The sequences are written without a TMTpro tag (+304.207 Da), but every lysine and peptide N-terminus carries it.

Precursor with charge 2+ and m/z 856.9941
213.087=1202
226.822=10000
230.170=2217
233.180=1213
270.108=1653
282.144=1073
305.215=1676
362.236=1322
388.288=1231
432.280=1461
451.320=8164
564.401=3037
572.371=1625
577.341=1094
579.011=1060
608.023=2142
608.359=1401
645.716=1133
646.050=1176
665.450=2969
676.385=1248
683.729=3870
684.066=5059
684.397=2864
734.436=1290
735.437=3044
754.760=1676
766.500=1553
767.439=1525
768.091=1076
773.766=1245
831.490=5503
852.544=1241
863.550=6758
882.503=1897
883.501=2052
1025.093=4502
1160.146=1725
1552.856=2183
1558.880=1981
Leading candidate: GPLYFPPADK 99%
Theoretical neutral mass: 1711.9794 Da | Precursor mass error: -3.4 ppm | Matched intensity: 28% | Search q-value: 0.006 | Order taken from the database: P2-L3, P7-D9
Fragment matches: tag ion 305.215, b1 362.236, y1 451.320, b3 572.371, y9 2+ 676.385, y4 734.436, b4 735.437, y5 831.490, b5 882.503, b5 isotope 883.501

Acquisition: Digestion enzyme: trypsin. What were the spectra measured on? Orbitrap Fusion Lumos.